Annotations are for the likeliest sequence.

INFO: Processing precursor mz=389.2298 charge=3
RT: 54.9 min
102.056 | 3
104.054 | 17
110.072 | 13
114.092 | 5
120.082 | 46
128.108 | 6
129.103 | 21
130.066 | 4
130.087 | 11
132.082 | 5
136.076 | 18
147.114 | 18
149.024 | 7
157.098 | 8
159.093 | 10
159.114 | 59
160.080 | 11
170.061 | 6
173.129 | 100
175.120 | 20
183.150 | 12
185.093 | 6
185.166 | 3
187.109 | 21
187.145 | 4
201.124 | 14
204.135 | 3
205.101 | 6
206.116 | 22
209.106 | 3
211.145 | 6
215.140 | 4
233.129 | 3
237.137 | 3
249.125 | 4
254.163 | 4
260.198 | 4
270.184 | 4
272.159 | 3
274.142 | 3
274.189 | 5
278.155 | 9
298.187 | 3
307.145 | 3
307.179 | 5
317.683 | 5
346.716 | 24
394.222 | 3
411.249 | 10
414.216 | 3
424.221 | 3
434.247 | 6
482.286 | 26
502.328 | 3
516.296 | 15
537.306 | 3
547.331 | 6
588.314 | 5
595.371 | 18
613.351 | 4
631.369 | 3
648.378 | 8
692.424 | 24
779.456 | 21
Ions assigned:
- y1, 175.120
- y2, 274.189
- y3, 411.249
- y4, 482.286
- y5, 595.371
- y5^2, 298.187
- y6, 692.424
- y6^2, 346.716
- y7, 779.456
- b2, 201.124
- y3-NH3, 394.222
- a2, 173.129
- SVS internal, 274.142
- Imm-H, 110.072
Peptide: SLSVSPLAHVR
Posterior probability: 0.99
Mods: none | Chemical formula: C51H88N16O15 | Calculated mass: 1164.6615 Da | Share of listed intensity explained: 39% | Backbone bonds with an ion: 8 of 10 | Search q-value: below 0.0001 | From protein: Exocyst subunit (SEC10, A0A1D8PMS7) | Position in protein: 344-354 | Protein's organism: Candida albicans | Observed mass: 1164.668 Da

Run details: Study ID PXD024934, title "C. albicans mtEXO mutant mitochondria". Sample origin: Candida albicans. Recorded for this sample: material: isolated mitochondria; extract: FASP trypsin digest. Protease for the digest: trypsin. Mass spectrometer: LTQ Orbitrap Elite. Fragmentation method: HCD.